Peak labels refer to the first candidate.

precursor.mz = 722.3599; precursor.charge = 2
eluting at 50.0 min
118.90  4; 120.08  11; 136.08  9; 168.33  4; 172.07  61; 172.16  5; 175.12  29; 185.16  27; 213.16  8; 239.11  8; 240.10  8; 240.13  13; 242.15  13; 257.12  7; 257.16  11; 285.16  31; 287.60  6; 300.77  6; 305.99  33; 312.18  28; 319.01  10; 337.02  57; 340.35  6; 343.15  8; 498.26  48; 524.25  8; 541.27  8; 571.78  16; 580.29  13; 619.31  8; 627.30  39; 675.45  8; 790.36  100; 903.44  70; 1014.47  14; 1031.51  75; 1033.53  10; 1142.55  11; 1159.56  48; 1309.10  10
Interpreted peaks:
m/z 175.12: y1
m/z 312.18: y2
m/z 498.26: y3
m/z 627.30: y4
m/z 790.36: y5
m/z 903.44: y6
m/z 1031.51: y7
m/z 1159.56: y8
m/z 580.29: y8(2+)
m/z 172.07: b2
m/z 285.16: b3
m/z 541.27: b5
m/z 571.78: y8-17(2+)
m/z 524.25: b5-17
m/z 257.16: a3
m/z 242.15: internal IQ
m/z 257.12: internal QQ
m/z 136.08: immonium Y
Suggested sequence: GNIQQIYEWHR [0.99]
Modified residues: none; Formula: C65H94N20O18; Monoisotopic mass: 1442.7055 Da; Precursor error: -0.2 ppm; Intensity explained: 69%; Protein: Rho guanine nucleotide exchange factor 25 (ARHGEF25, Q86VW2); Residues: 208-218; Protein's organism: Homo sapiens; Measured neutral mass: 1442.705 Da

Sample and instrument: Sample: Homo sapiens. Which fragmentation method? HCD.